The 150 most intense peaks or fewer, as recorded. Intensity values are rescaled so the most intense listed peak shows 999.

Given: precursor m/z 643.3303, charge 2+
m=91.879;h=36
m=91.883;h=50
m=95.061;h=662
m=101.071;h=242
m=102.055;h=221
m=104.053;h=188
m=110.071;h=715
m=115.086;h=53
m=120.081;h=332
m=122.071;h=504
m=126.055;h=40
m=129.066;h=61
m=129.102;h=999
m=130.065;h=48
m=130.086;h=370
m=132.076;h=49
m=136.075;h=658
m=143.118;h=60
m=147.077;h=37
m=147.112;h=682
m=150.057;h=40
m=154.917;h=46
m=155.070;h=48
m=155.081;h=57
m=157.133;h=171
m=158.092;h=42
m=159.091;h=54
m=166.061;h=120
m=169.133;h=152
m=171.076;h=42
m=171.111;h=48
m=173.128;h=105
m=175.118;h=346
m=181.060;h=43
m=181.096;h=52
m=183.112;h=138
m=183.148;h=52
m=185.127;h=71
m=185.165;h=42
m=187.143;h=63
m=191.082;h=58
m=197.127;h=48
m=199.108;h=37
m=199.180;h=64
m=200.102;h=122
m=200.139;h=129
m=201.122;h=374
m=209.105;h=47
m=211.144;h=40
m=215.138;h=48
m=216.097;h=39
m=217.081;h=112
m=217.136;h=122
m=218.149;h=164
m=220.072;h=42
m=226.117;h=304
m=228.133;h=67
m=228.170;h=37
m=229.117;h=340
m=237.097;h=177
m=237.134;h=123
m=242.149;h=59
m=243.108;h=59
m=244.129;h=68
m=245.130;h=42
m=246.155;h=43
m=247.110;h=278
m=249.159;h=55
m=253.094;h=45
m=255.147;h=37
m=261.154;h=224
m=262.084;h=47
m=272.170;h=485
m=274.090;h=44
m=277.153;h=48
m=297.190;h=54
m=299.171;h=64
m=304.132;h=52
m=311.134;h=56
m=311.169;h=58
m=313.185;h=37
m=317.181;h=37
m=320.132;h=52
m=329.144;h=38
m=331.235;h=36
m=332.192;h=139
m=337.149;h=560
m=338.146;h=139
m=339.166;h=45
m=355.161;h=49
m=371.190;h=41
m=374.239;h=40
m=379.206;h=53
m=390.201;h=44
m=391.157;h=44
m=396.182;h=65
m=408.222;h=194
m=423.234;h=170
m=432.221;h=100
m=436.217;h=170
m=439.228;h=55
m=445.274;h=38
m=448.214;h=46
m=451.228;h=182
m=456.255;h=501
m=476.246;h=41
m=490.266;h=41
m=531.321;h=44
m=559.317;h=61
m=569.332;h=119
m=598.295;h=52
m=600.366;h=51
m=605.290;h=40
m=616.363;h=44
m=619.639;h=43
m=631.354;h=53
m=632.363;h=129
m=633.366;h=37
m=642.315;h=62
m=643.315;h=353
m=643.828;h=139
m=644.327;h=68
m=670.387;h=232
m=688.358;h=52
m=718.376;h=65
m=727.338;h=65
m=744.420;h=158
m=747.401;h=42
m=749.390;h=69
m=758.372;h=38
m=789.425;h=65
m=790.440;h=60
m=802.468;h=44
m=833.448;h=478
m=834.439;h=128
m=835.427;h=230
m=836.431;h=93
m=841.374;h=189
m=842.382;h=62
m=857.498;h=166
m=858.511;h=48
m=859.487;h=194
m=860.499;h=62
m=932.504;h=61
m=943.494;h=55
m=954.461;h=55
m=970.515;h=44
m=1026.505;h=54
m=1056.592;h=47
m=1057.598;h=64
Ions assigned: 147.112 y1 +K | 218.149 y2 +A | 331.235 y3 +L | 445.274 y4 +N | 631.354 y5 +W | 718.376 y6 +S | 932.504 y8 +LT | 841.374 b7 | 129.102 y1-H2O | 130.086 y1-NH3 | 200.139 y2-H2O | 201.122 y2-NH3 | 102.055 imm E | 110.071 imm H | 159.091 imm W | 842.382 b7 13C
Potential peptides:
1) HESLTSWNLAK (confidence 95%)
Mods: none
Calculated monoisotopic mass: 1284.6463 Da
Precursor error: -0.2 ppm
Share of listed intensity explained: 22%
Backbone bonds with an ion: 7 of 10
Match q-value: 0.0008
Organism: Homo sapiens
Neutral mass: 1284.646 Da

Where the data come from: Sample organism: Homo sapiens. Protease used: trypsin. The measurements used Q Exactive HF as the mass spectrometer and HCD for fragmentation.